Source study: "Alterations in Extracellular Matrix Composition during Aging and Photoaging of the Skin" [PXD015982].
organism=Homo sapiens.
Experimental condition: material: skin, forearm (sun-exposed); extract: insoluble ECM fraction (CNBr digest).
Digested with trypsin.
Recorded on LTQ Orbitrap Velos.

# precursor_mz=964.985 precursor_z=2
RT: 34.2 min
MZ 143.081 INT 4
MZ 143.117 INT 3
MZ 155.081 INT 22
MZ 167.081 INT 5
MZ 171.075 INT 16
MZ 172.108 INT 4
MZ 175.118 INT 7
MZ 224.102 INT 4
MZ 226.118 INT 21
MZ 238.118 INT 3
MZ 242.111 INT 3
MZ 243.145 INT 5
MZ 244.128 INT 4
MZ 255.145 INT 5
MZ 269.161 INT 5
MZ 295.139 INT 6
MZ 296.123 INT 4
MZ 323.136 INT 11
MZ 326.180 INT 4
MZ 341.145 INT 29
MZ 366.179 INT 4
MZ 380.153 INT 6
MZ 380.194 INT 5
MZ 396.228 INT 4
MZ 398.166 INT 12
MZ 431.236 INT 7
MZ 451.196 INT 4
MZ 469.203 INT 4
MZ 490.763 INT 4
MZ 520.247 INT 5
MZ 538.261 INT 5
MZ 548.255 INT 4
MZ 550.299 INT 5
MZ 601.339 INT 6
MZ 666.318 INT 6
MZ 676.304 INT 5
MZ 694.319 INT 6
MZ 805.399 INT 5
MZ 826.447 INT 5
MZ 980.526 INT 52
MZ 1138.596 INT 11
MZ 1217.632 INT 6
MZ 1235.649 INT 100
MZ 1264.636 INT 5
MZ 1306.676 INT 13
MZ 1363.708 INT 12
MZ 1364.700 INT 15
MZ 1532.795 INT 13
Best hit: PGADGPAGAPGTPGPQGIAGQR
Assignment confidence: 99%
Competing matches: n/a
PTMs: none
Chemical formula: C81H129N27O28
Calculated monoisotopic mass: 1927.9500 Da
Intensity explained: 73%
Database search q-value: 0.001
From protein: Collagen alpha-1(I) chain (COL1A1, P02452)
Location: 937-958
Species: Homo sapiens
Fragment annotation:
  155.081 b2
  175.118 y1
  226.118 b3
  323.136 b4-18
  341.145 b4
  380.153 b5-18
  380.194 internal-PGPQ
  398.166 b5
  431.236 y4
  550.299 internal-PGPQGI
  601.339 y6
  666.318 a9
  676.304 b9-18
  694.319 b9
  826.447 y8
  980.526 y10
  1138.596 y12
  1217.632 y13-18
  1235.649 y13
  1306.676 y14
  1363.708 y15
  1364.700 y15+i